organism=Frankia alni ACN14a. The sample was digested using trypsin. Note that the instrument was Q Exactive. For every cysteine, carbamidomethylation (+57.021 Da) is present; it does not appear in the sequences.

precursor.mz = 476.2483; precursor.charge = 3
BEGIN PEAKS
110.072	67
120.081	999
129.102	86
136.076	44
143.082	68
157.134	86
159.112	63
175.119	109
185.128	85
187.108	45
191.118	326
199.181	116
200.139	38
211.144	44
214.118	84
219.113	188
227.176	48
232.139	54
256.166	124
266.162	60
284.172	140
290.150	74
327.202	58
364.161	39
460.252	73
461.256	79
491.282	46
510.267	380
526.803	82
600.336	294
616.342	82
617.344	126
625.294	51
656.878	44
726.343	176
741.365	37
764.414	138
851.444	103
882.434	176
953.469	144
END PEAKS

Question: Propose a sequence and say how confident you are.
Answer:
* FAAALAGVTDPEHK	secure, 99%

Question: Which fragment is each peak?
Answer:
- 284.172: y2
- 510.267: y4
- 625.294: y5
- 726.343: y6
- 882.434: y8
- 953.469: y9
- 219.113: b2
- 290.150: b3
- 129.102: y1-H2O
- 266.162: y2-H2O
- 191.118: a2
- 143.082: internal AA
- 157.134: internal AL-CO
- 185.128: internal AL
- 214.118: internal AAA
- 256.166: internal AAL
- 327.202: internal AAAL
- 364.161: internal PEH
- 110.072: immonium H
- 120.081: immonium F